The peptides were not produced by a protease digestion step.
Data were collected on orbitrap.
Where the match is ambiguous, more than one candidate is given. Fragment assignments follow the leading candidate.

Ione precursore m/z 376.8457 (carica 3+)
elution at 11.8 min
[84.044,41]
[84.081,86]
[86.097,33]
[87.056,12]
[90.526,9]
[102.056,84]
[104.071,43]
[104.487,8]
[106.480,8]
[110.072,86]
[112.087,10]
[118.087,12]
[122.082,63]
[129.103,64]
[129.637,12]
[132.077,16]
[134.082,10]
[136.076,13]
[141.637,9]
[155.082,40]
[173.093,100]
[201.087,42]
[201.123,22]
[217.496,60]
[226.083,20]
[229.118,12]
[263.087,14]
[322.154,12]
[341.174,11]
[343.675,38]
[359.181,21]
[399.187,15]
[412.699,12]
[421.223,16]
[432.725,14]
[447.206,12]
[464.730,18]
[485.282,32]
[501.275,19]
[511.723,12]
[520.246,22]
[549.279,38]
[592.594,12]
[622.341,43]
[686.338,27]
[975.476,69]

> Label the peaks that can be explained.
mz,ion
173.093,a2
110.072,immonium H
102.056,immonium E
622.341,y5-CH4SO
201.087,b2
84.044,immonium E-H2O
549.279,y4
343.675,y5++
485.282,y4-CH4SO
686.338,y5
520.246,y8-H2O++
464.730,y7++
421.223,y3
399.187,y6-NH3++
432.725,y7-CH4SO++
322.154,y2
87.056,immonium N
112.087,immonium R-NH3

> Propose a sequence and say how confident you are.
{"AENQHQVRM(+15.99)": "secure"}

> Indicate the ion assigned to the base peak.
Identity of m/z 173.093: a2 - the first 2 residues (AE), charge 1+, minus CO.

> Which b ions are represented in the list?
b2.